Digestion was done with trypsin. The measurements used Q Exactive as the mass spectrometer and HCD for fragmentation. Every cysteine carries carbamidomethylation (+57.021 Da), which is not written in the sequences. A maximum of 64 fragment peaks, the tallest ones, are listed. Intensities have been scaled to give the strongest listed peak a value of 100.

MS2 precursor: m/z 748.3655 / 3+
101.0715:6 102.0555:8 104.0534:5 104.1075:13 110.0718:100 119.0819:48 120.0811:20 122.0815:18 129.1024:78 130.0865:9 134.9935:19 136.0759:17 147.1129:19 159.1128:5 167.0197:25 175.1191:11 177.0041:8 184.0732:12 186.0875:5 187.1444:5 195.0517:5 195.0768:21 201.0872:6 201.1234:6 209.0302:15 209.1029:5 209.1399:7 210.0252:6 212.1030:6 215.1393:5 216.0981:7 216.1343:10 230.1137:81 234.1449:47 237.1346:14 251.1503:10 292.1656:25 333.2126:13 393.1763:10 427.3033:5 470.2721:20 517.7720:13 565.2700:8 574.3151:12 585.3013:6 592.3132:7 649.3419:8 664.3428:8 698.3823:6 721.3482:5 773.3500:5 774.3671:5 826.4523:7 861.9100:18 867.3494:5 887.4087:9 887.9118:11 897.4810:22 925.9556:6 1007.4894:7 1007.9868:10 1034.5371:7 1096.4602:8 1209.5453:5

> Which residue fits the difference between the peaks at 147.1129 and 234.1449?
The match is serine (S): gap 87.0320, residue mass 87.0320.

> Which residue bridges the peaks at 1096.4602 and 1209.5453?
The residue matching the gap of 113.0851 is leucine or isoleucine (L/I), residue mass 113.0841.

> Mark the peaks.
147.1129: y1 | 234.1449: y2 | 333.2126: y3 | 470.2721: y4 | 585.3013: y5 | 698.3823: y6 | 897.4810: y8 | 1034.5371: y9 | 517.7720: y9^2 | 574.3151: y10^2 | 861.9100: y15^2 | 925.9556: y16^2 | 1007.4894: y17^2 | 230.1137: b2 | 393.1763: b3 | 592.3132: b5 | 721.3482: b6 | 1096.4602: b9 | 1209.5453: b10 | 773.3500: b13^2 | 887.4087: b15^2 | 129.1024: y1-H2O | 130.0865: y1-NH3 | 216.1343: y2-H2O | 212.1030: b2-H2O | 201.0872: int(AE) | 209.1029: int(HA) | 209.1399: int(HV-CO) | 237.1346: int(HV) | 251.1503: int(LH) | 292.1656: int(YK) | 101.0715: immonium Q | 102.0555: immonium E | 104.0534: immonium M | 110.0718: immonium H | 136.0759: immonium Y | 887.9118: b15^2 iso1 | 1007.9868: y17^2 iso1

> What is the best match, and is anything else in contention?
  TQYKAEMEDLHAQLDHVSK 0.99

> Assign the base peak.
The ion immonium H accounts for m/z 110.0718: the immonium ion of histidine.